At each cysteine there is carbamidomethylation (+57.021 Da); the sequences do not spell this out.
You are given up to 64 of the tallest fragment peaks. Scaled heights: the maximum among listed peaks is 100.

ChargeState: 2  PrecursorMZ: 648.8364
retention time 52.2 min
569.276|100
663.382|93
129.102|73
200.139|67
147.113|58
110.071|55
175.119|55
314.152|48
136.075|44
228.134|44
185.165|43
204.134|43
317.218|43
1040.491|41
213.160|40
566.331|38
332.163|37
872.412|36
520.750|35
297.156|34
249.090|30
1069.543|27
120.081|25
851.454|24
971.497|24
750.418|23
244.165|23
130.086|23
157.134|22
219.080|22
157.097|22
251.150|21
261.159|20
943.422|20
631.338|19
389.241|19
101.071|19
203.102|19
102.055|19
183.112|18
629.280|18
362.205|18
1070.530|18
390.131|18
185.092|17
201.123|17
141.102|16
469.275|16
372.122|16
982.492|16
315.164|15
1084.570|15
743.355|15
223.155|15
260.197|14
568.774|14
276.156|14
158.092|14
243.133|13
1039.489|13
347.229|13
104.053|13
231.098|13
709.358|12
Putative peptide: NLSMTSPPPGPAK (very high, 99%)
Chemical formula: C56H93N15O18S
Monoisotopic mass: 1295.6544 Da
Share of listed intensity explained: 36%
Cleavages seen: 8 of 12
Protein match: Jouberin (Ahi1, Q8K3E5)
Residues: 851-863
Protein's organism: Mus musculus
Residues the ladder does not order: N1-L2, P9-A12
Fragment assignments:
569.276|100 <?>
663.382|93 <y7>
129.102|73 <y1-H2O>
200.139|67 <a2>
147.113|58 <y1>
110.071|55 <?>
175.119|55 <?>
314.152|48 <int(LSM-H2O)>
136.075|44 <?>
228.134|44 <b2>
185.165|43 <?>
204.134|43 <?>
317.218|43 <?>
1040.491|41 <?>
213.160|40 <?>
566.331|38 <y6>
332.163|37 <int(LSM)>
872.412|36 <?>
520.750|35 <?>
297.156|34 <b3-H2O>
249.090|30 <?>
1069.543|27 <y11>
120.081|25 <?>
851.454|24 <y9>
971.497|24 <?>
750.418|23 <y8>
244.165|23 <?>
130.086|23 <y1-NH3>
157.134|22 <?>
219.080|22 <?>
157.097|22 <?>
251.150|21 <?>
261.159|20 <?>
943.422|20 <?>
631.338|19 <?>
389.241|19 <?>
101.071|19 <?>
203.102|19 <?>
102.055|19 <?>
183.112|18 <?>
629.280|18 <?>
362.205|18 <?>
1070.530|18 <?>
390.131|18 <?>
185.092|17 <?>
201.123|17 <y2-NH3>
141.102|16 <?>
469.275|16 <y5>
372.122|16 <?>
982.492|16 <y10>
315.164|15 <b3>
1084.570|15 <?>
743.355|15 <?>
223.155|15 <?>
260.197|14 <?>
568.774|14 <?>
276.156|14 <?>
158.092|14 <?>
243.133|13 <?>
1039.489|13 <?>
347.229|13 <?>
104.053|13 <immonium M>
231.098|13 <?>
709.358|12 <?>

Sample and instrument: Organism(s): Mus musculus. Conditions of this sample: material: whole brain; genotype: wild type (Grb2 fl/fl control). Digested with trypsin. Spectra were acquired by HCD fragmentation; the instrument was Q Exactive Plus.